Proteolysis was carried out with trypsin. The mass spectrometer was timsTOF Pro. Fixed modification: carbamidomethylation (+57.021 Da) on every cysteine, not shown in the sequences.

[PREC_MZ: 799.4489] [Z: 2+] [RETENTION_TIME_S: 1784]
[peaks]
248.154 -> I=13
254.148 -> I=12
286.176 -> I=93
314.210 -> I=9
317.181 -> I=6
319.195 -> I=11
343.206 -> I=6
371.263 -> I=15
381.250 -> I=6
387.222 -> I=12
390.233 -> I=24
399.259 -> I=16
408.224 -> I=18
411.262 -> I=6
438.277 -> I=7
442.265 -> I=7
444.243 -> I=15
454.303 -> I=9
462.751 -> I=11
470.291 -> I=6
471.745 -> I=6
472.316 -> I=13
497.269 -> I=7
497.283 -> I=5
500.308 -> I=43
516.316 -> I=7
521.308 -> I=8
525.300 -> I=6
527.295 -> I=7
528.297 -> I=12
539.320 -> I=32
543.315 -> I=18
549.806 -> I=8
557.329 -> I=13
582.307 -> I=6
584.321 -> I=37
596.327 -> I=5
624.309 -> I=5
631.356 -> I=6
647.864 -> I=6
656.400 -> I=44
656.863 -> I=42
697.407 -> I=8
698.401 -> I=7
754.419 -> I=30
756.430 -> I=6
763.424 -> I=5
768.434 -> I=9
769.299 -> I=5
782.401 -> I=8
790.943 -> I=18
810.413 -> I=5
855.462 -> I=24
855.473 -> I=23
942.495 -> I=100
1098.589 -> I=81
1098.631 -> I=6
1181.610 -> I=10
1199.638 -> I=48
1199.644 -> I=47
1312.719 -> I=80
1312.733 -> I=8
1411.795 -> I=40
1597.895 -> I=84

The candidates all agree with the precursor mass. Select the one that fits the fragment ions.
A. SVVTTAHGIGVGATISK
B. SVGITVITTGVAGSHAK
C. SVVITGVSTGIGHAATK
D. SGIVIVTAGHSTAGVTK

SVVITGVSTGIGHAATK, option C. The number of matched b and y ions is 5 for A, 2 for B, 20 for C and 1 for D.

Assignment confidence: high
Identified fragments: 319.195 y3; 390.233 y4; 527.295 y5; 584.321 y6; 697.407 y7; 754.419 y8; 855.473 y9; 942.495 y10; 471.745 y10++; 1098.589 y12; 549.806 y12++; 1199.638 y13; 1312.719 y14; 656.863 y14++; 1411.795 y15; 286.176 b3; 399.259 b4; 500.308 b5; 557.329 b6; 656.400 b7; 462.751 y10-H2O++; 1181.610 y13-H2O; 647.864 y14-H2O++; 381.250 b4-H2O; 539.320 b6-H2O; 631.356 b14-H2O++; 371.263 a4; 472.316 a5; 790.943 parent-NH3++; 1597.895 parent